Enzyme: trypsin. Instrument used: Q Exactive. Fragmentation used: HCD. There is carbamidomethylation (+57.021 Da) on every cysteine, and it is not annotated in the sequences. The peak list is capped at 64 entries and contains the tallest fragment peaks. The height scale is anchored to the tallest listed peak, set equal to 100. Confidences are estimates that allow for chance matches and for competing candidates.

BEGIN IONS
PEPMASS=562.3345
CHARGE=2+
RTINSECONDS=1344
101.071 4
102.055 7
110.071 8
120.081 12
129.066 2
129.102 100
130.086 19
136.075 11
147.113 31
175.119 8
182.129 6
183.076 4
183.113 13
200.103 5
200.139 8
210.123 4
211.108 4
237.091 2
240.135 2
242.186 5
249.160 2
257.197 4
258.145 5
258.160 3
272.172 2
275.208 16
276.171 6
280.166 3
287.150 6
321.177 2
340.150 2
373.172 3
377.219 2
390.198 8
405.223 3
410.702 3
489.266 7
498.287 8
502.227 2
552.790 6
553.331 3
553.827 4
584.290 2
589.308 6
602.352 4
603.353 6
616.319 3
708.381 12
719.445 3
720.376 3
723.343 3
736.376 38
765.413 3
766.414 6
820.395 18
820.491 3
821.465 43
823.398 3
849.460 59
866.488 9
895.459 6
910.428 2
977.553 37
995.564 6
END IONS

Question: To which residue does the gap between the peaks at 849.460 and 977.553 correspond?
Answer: For a gap of 128.093, the match is lysine (K), with residue mass 128.095.

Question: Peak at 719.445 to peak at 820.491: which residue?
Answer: The match is threonine (T): gap 101.046, residue mass 101.048.

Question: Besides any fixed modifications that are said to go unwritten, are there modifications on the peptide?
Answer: No modifications to list.

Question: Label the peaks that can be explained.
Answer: 120.081 (Imm-F), 129.102 (y_1-H2O), 130.086 (y_1-NH3), 147.113 (y_1), 257.197 (y_2-H2O), 275.208 (y_2), 287.150 (b_2-NH3), 405.223 (b_3), 553.331 (precursor-H2O++), 589.308 (b_5), 708.381 (a_6), 719.445 (y_6), 736.376 (b_6), 820.491 (y_7), 821.465 (a_7), 849.460 (b_7), 977.553 (b_8)

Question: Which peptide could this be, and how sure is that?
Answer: FRTPSFLKK - 0.99

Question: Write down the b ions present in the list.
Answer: b3, b5, b6, b7 and b8.

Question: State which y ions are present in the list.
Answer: y1, y2, y6 and y7.

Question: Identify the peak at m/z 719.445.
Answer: The m/z 719.445 peak is y_6, meaning the last 6 residues (PSFLKK), charge 1+.